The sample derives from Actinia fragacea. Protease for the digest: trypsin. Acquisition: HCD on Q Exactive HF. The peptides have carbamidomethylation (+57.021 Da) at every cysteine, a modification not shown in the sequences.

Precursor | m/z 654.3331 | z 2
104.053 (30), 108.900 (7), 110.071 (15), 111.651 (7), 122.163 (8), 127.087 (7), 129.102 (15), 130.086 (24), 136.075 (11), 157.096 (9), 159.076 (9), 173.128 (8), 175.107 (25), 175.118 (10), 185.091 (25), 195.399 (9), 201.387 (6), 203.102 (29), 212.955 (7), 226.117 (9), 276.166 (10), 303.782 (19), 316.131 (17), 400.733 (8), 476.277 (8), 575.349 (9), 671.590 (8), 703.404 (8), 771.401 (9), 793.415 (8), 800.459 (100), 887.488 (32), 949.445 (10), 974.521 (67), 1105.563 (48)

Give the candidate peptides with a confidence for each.
TTMSSPQVTVTR, very strong

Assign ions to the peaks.
800.459 is y7, 974.521 is y9, 1105.563 is y10, 887.488 is y8, 104.053 is imm(M), 203.102 is b2, 185.091 is b2-H2O, 175.107 is a2, 316.131 is b3-H2O, 276.166 is y2, 175.118 is y1, 226.117 is int. PQ, 575.349 is y5, 703.404 is y6, 476.277 is y4, 400.733 is y7^2

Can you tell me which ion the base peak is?
m/z 800.459, ion y7, the last 7 residues (PQVTVTR), charge 1+.